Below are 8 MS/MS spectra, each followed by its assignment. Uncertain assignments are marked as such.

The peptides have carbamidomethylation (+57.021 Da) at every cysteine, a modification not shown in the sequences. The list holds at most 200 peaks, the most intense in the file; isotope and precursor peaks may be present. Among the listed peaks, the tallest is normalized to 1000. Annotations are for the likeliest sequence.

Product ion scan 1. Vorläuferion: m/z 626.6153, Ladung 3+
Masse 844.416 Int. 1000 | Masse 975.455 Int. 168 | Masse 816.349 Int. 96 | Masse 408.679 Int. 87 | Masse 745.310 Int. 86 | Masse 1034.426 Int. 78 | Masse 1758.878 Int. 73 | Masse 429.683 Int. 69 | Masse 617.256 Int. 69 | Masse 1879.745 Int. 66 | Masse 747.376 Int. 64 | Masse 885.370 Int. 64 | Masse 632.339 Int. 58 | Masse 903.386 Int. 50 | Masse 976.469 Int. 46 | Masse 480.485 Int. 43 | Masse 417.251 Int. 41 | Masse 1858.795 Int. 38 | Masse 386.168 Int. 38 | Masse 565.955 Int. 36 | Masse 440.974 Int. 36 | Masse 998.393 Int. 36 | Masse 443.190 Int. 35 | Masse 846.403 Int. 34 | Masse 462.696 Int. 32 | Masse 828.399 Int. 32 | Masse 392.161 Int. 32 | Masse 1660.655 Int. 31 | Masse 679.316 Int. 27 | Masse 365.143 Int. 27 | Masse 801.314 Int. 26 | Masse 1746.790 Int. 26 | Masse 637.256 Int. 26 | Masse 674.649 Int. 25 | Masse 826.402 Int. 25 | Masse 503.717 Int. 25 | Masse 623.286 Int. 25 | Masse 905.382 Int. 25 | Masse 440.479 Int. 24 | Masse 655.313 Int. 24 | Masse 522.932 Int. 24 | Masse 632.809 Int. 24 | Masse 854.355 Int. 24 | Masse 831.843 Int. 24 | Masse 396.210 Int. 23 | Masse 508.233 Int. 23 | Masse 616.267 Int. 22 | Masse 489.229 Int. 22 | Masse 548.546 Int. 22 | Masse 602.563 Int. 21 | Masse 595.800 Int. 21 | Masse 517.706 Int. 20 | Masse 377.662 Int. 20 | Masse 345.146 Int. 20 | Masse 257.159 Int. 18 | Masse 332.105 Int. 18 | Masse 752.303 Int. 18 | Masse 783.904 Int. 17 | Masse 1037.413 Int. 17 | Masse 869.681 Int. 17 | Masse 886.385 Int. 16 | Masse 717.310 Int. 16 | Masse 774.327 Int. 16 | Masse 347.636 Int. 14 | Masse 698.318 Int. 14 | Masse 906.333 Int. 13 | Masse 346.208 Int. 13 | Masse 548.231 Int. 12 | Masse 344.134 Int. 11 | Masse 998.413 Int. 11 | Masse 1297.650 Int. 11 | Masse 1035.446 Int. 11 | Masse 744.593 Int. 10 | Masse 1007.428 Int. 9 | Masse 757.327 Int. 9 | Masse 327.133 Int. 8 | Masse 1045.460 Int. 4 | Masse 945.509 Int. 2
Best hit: no confident match

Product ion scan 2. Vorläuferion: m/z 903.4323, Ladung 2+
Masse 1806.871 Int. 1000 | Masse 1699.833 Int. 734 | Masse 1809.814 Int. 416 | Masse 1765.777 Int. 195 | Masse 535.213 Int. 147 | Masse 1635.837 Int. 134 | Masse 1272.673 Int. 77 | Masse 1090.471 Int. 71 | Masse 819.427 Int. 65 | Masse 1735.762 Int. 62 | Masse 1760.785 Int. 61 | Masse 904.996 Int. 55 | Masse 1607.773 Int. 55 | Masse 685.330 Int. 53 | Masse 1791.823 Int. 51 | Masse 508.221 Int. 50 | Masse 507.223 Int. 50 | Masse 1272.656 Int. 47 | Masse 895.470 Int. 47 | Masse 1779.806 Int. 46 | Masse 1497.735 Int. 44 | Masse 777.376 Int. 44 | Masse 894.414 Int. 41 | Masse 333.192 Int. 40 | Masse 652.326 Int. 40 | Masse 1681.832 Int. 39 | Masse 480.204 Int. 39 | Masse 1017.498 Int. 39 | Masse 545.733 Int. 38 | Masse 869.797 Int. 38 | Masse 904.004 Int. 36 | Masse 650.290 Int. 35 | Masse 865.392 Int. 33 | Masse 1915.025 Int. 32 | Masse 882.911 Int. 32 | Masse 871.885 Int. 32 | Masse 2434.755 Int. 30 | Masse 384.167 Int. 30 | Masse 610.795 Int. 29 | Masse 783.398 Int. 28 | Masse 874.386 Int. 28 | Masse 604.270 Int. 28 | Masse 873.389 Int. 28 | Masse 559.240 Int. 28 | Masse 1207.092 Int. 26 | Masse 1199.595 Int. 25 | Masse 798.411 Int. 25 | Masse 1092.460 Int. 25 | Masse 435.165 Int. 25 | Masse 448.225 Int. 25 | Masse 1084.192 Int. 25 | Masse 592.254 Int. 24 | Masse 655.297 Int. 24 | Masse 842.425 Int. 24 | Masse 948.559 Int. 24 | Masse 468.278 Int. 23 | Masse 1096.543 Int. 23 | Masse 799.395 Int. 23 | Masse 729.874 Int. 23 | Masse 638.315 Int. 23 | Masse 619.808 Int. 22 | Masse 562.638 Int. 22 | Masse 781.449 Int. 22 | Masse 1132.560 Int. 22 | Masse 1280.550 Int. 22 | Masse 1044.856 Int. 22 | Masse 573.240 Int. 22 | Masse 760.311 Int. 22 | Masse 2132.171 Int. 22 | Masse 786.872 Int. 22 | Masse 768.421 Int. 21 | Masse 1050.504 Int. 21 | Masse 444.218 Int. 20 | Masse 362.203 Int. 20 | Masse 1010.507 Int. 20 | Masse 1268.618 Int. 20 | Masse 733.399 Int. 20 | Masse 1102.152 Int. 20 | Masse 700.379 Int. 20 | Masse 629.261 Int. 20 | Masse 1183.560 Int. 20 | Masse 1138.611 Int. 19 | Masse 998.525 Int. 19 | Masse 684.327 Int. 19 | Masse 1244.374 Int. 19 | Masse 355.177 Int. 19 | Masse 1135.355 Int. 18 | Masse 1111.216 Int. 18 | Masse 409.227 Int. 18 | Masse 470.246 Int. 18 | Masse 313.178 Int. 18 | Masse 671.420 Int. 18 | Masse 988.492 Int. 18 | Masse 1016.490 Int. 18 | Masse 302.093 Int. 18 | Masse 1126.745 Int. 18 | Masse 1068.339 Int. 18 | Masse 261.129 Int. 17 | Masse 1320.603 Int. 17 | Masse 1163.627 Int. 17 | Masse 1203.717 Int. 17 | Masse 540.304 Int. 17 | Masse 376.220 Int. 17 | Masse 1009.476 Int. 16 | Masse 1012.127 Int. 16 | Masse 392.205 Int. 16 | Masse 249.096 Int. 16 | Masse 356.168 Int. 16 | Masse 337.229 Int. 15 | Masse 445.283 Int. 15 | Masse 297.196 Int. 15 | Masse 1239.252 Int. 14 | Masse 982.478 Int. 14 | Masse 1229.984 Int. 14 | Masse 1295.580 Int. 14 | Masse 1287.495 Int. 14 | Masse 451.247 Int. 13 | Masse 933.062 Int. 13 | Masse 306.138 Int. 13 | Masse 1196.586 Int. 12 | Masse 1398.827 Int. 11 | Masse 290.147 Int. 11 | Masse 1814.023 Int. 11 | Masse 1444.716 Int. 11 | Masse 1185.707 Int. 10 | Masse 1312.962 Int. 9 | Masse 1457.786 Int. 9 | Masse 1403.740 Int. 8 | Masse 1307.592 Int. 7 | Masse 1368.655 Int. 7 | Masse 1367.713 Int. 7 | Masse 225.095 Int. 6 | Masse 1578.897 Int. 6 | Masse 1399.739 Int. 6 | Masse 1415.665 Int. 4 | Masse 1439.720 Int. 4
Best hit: no peptide assigned

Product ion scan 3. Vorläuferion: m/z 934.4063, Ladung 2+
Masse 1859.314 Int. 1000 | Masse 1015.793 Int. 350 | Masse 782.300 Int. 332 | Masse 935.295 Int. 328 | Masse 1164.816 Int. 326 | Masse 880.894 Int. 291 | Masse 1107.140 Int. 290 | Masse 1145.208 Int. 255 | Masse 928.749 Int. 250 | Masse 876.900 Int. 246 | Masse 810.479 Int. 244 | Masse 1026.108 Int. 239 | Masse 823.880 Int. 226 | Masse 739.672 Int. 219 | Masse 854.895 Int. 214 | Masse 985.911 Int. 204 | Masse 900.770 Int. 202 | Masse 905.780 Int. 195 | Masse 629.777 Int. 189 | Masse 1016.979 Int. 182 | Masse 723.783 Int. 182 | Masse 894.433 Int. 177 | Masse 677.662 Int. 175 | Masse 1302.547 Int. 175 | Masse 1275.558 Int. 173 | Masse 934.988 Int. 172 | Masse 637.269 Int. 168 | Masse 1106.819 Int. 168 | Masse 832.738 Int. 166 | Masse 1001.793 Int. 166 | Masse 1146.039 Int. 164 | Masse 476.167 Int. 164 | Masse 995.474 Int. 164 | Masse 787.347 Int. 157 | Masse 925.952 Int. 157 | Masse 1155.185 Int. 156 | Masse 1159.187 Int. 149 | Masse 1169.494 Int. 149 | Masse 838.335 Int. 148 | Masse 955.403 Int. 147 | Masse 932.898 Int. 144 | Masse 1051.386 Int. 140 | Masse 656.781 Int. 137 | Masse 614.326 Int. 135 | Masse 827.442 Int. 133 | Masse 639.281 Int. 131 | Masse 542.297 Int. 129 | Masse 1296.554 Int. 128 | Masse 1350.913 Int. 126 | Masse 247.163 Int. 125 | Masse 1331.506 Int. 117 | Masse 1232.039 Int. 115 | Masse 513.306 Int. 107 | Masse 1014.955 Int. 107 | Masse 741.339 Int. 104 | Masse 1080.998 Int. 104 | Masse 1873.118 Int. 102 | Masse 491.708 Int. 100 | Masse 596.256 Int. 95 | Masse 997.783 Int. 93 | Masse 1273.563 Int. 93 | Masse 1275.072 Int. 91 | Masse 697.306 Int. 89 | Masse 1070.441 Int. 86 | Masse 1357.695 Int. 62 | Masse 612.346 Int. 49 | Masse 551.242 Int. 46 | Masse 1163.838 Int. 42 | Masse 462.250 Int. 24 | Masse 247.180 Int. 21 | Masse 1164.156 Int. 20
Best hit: no peptide assigned

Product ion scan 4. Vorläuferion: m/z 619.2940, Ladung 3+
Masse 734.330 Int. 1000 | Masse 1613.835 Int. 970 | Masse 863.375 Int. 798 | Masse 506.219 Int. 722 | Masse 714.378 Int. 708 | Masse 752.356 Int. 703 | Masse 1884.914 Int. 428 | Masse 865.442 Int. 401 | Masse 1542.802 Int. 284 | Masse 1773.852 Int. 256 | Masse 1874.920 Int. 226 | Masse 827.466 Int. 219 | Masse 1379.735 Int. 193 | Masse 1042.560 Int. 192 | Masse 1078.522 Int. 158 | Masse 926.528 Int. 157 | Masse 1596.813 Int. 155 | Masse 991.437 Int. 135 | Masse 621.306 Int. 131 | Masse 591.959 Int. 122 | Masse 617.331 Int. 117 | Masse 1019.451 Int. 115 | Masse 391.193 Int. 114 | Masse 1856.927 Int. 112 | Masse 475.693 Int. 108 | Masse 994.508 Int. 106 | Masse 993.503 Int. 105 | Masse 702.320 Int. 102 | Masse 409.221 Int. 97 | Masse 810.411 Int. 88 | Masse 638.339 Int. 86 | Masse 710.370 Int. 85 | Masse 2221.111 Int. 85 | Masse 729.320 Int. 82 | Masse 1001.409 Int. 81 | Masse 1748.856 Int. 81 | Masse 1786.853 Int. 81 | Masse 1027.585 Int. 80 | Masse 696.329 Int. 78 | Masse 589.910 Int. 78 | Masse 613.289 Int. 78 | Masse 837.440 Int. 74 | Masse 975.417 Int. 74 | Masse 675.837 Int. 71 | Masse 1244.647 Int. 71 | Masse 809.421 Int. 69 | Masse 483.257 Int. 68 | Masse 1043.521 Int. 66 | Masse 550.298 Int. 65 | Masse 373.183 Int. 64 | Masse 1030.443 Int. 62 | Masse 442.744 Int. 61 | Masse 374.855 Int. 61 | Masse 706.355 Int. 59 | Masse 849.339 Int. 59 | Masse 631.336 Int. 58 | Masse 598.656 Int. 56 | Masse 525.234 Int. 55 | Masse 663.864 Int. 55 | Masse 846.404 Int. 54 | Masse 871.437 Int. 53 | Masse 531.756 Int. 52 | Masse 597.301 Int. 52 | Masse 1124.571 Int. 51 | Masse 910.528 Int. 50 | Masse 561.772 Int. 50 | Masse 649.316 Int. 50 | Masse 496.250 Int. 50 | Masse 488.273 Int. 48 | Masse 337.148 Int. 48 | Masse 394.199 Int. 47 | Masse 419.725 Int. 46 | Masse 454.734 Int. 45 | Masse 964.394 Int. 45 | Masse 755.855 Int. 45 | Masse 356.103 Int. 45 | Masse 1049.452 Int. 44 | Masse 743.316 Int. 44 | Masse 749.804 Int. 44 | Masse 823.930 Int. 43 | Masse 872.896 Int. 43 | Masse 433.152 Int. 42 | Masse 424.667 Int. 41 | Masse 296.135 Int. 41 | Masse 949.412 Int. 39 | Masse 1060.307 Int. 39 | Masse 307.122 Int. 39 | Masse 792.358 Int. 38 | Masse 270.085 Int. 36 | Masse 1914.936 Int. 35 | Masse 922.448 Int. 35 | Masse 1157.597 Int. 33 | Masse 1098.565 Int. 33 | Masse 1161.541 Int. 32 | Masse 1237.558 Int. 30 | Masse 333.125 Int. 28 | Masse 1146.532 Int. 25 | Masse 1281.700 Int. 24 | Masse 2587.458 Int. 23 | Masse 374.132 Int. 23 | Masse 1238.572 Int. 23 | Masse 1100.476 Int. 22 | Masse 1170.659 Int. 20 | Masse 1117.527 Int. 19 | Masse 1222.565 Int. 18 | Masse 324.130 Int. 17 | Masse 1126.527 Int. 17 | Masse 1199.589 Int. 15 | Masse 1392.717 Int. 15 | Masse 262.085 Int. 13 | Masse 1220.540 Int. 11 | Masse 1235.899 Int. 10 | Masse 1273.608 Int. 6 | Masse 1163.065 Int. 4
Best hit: none found

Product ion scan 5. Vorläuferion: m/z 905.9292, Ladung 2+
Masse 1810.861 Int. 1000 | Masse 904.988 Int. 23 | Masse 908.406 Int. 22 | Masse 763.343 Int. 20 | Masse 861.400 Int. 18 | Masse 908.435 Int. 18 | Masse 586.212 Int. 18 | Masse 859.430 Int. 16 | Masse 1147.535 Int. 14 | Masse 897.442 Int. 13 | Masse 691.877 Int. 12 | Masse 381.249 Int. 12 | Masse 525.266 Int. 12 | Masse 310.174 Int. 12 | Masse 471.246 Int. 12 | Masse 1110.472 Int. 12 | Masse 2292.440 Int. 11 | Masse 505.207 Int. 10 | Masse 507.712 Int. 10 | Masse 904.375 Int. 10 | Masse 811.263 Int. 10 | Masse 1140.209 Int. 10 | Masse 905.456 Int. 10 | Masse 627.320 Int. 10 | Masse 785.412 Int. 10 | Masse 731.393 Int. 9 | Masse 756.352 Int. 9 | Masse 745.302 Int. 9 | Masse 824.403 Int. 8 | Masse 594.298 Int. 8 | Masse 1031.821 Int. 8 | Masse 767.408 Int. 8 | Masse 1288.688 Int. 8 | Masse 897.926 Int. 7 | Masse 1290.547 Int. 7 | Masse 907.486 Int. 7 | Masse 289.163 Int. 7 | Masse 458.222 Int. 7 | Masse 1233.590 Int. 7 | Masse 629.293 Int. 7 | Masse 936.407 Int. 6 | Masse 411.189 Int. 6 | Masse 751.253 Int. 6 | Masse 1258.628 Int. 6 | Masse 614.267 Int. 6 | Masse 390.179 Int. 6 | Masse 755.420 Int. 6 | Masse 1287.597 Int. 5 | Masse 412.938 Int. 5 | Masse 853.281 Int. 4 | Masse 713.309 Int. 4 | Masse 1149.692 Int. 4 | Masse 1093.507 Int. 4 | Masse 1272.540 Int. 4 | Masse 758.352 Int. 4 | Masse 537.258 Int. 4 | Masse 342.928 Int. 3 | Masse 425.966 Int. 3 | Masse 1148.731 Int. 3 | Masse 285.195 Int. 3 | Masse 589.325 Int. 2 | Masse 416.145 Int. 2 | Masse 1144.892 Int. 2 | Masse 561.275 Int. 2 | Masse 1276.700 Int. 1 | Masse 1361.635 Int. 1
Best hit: no reliable match

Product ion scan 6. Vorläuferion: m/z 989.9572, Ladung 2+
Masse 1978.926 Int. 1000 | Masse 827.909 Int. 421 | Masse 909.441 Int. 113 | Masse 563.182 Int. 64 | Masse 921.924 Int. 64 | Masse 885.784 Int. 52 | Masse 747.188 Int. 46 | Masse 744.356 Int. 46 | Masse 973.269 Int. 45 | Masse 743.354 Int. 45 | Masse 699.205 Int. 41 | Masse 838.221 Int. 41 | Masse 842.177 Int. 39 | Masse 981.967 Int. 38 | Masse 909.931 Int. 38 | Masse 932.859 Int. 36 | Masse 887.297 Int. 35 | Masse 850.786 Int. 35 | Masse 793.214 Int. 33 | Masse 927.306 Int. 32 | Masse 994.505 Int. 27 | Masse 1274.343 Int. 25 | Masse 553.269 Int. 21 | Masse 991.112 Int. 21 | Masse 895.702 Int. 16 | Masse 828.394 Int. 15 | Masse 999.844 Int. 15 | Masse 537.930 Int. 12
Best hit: none found

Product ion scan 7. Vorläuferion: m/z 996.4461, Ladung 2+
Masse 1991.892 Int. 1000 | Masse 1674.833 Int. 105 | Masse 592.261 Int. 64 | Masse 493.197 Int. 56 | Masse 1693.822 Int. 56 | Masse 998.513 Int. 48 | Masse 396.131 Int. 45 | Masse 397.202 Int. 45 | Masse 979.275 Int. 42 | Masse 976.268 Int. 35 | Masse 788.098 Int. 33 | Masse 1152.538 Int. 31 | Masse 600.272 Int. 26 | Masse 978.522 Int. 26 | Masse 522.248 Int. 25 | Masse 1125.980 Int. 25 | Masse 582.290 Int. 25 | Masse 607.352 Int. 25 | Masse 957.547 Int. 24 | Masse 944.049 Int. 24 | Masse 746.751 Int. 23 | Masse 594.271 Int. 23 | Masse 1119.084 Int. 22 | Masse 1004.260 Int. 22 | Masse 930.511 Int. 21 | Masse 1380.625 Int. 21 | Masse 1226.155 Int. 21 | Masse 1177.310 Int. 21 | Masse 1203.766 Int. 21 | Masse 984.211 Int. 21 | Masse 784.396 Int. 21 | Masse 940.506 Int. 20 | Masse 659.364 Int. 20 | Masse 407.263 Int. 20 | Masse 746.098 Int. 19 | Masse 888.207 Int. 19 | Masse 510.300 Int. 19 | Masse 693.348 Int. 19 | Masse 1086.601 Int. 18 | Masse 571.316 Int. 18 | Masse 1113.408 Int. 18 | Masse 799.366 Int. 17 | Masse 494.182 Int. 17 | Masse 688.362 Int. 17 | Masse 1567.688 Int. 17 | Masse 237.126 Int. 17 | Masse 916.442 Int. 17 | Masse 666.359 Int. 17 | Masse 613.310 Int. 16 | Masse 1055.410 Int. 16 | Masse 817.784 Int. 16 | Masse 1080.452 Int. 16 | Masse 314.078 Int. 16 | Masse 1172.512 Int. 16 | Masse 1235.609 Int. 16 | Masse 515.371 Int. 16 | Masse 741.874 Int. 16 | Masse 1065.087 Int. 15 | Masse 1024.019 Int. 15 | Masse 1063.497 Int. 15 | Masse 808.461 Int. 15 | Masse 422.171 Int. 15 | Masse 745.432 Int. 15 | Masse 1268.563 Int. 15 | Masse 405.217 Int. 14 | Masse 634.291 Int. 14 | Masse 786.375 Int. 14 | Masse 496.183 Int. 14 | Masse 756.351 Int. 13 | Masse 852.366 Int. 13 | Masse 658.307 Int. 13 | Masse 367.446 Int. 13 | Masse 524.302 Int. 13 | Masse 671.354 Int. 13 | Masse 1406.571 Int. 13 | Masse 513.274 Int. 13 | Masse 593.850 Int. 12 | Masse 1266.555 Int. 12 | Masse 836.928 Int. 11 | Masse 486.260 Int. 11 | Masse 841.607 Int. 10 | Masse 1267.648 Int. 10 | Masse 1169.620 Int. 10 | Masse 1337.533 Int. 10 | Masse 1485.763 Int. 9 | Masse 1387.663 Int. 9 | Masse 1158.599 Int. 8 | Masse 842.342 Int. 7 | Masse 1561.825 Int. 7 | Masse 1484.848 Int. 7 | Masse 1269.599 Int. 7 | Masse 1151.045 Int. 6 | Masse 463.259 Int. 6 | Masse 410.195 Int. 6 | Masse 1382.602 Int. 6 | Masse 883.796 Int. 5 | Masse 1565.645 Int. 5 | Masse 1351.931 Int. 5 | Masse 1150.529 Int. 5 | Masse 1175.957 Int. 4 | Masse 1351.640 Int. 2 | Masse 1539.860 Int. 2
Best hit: no peptide assigned

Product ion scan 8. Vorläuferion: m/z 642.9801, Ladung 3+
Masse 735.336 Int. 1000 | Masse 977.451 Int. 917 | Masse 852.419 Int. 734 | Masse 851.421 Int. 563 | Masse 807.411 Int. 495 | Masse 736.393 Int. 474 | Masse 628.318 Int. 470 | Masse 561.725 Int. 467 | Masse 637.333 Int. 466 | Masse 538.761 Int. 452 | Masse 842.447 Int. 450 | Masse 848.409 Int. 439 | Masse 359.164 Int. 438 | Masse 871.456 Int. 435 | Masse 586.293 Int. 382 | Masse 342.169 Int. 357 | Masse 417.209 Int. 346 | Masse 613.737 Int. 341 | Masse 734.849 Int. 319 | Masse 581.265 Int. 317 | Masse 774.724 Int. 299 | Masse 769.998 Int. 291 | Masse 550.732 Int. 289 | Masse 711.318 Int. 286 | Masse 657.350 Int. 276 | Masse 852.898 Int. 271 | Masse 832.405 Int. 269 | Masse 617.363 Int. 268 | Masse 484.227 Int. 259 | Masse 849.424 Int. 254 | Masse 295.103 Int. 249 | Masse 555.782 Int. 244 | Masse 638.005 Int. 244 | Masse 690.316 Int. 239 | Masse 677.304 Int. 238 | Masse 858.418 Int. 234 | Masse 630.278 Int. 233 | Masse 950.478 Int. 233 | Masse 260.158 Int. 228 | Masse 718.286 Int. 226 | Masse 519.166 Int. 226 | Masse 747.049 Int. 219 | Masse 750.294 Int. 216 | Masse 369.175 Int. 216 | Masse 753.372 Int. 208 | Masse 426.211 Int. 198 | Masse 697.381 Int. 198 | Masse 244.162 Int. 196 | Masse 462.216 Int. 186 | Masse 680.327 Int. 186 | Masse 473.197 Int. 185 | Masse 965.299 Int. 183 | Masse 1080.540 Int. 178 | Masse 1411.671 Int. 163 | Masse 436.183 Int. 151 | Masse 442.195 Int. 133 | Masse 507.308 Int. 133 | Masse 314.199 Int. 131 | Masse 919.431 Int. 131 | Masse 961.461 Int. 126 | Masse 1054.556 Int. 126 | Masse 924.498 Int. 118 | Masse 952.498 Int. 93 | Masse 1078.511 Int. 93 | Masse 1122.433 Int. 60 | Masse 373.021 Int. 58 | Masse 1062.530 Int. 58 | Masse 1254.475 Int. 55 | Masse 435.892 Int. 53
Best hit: no confident match

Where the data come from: The sample originates from Homo sapiens. The study examines how metabolic syndrome relates to restenosis after stenting in peripheral arterial disease, profiling the proteome and lysine 2-hydroxyisobutyrylation (Khib) in human femoral artery tissue. Whole-proteome and Khib-modified peptide analyses were performed on restenotic vessels from patients with and without metabolic syndrome. The protease used was trypsin. Measurements were performed with timsTOF Pro as the instrument. Fragments with a clear isotope pattern were recalculated as singly charged ions.